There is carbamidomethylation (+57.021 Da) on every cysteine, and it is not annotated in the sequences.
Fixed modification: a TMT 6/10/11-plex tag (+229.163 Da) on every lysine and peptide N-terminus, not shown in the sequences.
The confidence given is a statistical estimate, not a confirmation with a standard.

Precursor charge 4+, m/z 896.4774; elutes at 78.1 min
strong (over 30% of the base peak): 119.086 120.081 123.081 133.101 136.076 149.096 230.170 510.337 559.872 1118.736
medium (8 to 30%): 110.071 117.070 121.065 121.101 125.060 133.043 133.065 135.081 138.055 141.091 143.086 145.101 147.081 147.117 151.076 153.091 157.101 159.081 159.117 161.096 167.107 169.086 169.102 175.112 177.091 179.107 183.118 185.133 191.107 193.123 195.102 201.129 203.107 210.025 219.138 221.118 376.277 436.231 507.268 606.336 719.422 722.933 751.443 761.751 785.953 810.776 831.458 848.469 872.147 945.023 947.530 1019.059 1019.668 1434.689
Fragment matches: y4 (436.231), y5 (507.268), y6 (606.336), y7 (719.422), y9 (947.530), y13 (1434.689), b5 (1019.668), b5++ (510.337), b6 (1118.736), b6++ (559.872), b9++ (722.933), b10++ (751.443), b11++ (831.458), b13++ (945.023), imm. F (120.081), imm. C(cam) (133.043), intact tag (230.170)
Matches:
* KITAFVPNDGCLNFIEENDEVLVAGFGR [0.90]
Mods: only the fixed ones
Formula: C155[13C]8H254N38[15N]2O48S
Precursor error: +5.9 ppm
Intensity explained: 36%
Backbone bonds with an ion: 12 of 27
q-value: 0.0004
Protein: Small ribosomal subunit protein uS12 (Rps23, P62267)
Location: 80-107

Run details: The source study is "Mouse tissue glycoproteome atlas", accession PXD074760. The sample is from Mus musculus. Sample details: strain: C57BL/6N; material: small intestine; extract: glycopeptide enriched (ZIC-HILIC); sex: 5 male and 5 female mice plus pooled reference in one TMT set. The proteins underwent trypsin digestion. MS2 spectra: HCD, acquired on Orbitrap Exploris 240.